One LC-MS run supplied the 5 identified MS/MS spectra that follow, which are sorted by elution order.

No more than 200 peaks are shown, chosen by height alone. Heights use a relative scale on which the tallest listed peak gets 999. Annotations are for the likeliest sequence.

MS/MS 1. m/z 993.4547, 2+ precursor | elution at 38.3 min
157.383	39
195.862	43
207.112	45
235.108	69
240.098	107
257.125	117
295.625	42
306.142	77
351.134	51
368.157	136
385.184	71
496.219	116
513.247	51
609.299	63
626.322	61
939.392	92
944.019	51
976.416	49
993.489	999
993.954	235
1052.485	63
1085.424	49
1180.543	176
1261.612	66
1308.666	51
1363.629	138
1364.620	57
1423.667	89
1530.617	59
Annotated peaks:
939.392: y(8)
1052.485: y(9)
1180.543: y(11)
1423.667: y(13)
235.108: b(2)
306.142: b(3)
207.112: a(2)
Best match: YAAEQDKGALEGSSC(+57.02)PFR - probable
Mods: carbamidomethylation on C15
Elemental formula: C84H128N24O30S
Precursor mass error: -0.0 ppm
Share of listed intensity explained: 19%
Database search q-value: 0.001
Observed mass: 1984.895 Da

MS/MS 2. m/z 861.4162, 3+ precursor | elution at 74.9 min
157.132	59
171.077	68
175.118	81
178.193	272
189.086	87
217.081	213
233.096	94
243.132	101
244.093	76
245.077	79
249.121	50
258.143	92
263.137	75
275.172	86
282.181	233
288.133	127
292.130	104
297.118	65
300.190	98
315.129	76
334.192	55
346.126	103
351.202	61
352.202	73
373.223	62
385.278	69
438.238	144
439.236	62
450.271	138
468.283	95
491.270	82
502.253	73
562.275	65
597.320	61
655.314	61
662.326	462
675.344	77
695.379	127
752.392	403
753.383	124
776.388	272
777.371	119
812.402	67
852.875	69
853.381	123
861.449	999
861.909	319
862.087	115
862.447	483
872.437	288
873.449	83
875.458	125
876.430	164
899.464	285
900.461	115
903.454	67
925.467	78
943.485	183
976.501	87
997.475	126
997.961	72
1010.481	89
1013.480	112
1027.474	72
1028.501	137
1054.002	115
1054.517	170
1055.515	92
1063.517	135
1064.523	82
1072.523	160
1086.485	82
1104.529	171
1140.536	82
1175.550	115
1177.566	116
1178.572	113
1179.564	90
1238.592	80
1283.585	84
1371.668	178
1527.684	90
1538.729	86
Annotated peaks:
175.118: y(1)
675.344: y(6)
776.388: y(7)
875.458: y(8)
438.238: y(8)^2
976.501: y(9)
1063.517: y(10)
812.402: b(8)
925.467: b(9)
1054.517: b(10)
1175.550: b(22)^2
876.430: y(16)-18^2
1238.592: b(12)-18
1055.515: b(10)+i
1064.523: y(10)+i
Best match: GTQISHSTLETTFDSTVTTEVNGR via the M+1 peak - probable
Mods: none
Elemental formula: C107H173N31O43
Share of listed intensity explained: 16%
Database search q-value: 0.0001
Observed mass: 2581.227 Da (M+1 peak)

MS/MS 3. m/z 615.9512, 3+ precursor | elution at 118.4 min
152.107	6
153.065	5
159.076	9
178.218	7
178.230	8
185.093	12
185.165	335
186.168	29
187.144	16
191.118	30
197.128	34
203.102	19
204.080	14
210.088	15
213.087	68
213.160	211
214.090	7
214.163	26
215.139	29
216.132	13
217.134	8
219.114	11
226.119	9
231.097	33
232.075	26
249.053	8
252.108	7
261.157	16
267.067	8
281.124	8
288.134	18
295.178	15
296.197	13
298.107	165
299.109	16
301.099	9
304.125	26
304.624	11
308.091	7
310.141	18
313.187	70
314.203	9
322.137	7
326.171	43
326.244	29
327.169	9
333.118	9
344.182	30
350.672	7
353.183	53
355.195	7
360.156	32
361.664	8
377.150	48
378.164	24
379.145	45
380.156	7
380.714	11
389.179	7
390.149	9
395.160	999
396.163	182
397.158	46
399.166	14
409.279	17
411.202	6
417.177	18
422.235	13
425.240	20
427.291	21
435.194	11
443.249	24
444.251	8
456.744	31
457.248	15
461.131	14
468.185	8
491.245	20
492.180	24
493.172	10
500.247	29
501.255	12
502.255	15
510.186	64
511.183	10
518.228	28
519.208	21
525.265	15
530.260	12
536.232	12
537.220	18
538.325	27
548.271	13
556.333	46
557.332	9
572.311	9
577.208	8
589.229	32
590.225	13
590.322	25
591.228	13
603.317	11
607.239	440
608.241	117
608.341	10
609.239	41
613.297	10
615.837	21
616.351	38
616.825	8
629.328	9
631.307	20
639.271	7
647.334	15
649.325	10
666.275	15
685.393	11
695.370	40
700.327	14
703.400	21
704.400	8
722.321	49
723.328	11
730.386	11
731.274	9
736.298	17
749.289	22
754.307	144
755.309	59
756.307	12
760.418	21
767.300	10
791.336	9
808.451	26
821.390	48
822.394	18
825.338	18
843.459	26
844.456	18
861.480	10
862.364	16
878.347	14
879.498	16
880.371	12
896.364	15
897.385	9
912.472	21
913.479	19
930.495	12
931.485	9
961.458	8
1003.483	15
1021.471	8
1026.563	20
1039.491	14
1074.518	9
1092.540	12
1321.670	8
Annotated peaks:
298.107: y(2)
395.160: y(3)
510.186: y(4)
607.239: y(5)
304.125: y(5)^2
754.307: y(6)
825.338: y(7)
213.160: b(2)
326.244: b(3)
427.291: b(4)
556.333: b(5)
703.400: b(6)
760.418: b(7)
1092.540: b(10)
377.150: y(3)-18
492.180: y(4)-18
589.229: y(5)-18
736.298: y(6)-18
409.279: b(4)-18
538.325: b(5)-18
685.393: b(6)-18
843.459: b(8)-18
1003.483: b(9)-18
185.165: a(2)
159.076: int(GT)
185.093: int(PD-28)
187.144: int(IT-28)
191.118: int(AF-28)
197.128: int(IT-18)
203.102: int(TE-28)
204.080: int(C(+57.02)A-28)
213.087: int(PD)
215.139: int(IT)
219.114: int(AF)
231.097: int(TE)
232.075: int(C(+57.02)A)
249.053: int(PC(+47.98))
310.141: int(PDP)
326.171: int(ITE-18)
344.182: int(ITE)
360.156: int(FPD)
378.164: int(TEF)
379.145: int(C(+57.02)AF)
443.249: int(VITE)
461.131: int(PDPC(+47.98))
186.168: a(2)+i
214.090: int(PD)+i
214.163: b(2)+i
299.109: y(2)+i
304.624: y(5)^2+i
396.163: y(3)+i
444.251: int(VITE)+i
557.332: b(5)+i
608.241: y(5)+i
609.239: y(5)+2i
704.400: b(6)+i
755.309: y(6)+i
756.307: y(6)+2i
844.456: b(8)-18+i
Best match: IVITEFGTC(+57.02)AFPDPC(+47.98)K - probable
Mods: carbamidomethylation on C9 and trioxidation on C15
Elemental formula: C81H124N18O27S2
Precursor mass error: -0.4 ppm
Share of listed intensity explained: 72%
Observed mass: 1844.832 Da

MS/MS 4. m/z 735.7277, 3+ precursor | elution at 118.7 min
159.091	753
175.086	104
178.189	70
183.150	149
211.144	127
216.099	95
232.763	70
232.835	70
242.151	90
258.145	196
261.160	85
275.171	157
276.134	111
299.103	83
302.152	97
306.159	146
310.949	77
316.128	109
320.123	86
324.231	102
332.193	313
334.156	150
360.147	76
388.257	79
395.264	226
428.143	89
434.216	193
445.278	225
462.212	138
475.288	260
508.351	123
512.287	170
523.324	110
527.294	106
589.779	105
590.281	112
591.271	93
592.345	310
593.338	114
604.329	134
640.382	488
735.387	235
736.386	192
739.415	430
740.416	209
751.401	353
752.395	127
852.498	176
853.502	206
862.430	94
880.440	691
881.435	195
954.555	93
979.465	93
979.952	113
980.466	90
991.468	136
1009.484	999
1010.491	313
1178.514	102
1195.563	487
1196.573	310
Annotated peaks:
275.171: y(2)
332.193: y(3)
445.278: y(4)
592.345: y(5)
739.415: y(6)
852.498: y(7)
527.294: b(5)
640.382: b(6)
258.145: y(2)-17
302.152: int(PGF)
512.287: int(PPGFL)
740.416: y(6)+i
Best match: KPPGFLPTN(+0.98)EDRLFFLGQK - probable
Mods: deamidation on N9
Elemental formula: C104H157N25O28
Precursor mass error: -0.8 ppm
Share of listed intensity explained: 24%
Observed mass: 2204.161 Da

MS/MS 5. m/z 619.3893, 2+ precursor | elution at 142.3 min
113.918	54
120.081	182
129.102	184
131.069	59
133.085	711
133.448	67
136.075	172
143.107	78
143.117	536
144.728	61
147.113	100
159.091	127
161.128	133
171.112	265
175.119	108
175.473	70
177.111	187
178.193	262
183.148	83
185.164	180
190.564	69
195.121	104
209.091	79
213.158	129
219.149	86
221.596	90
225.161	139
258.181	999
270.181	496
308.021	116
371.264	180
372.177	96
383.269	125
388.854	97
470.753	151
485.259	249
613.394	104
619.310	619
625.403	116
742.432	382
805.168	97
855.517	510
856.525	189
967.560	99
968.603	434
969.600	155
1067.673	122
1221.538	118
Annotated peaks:
175.119: y(1)
613.394: y(5)
855.517: y(7)
968.603: y(8)
1067.673: y(9)
171.112: b(2)
270.181: b(3)
383.269: b(4)
625.403: b(6)
143.117: a(2)
856.525: y(7)+i
969.600: y(8)+i
Best match: VAVLELRKPGR - confident
Mods: none
Elemental formula: C55H100N18O14
Precursor mass error: -2.1 ppm
Share of listed intensity explained: 32%
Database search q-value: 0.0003
Observed mass: 1236.764 Da

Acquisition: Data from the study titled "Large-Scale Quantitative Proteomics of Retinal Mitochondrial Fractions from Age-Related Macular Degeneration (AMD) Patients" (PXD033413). Organism: Homo sapiens. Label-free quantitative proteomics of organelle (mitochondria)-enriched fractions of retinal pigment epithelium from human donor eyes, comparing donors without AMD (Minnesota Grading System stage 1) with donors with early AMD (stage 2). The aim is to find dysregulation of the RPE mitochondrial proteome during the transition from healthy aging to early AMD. Experimental condition: material: retinal pigment epithelium, organelle-enriched fraction; clinical group: no AMD (Minnesota Grading System stage 1). Digest: trypsin. Acquisition instrument: Orbitrap Fusion Lumos.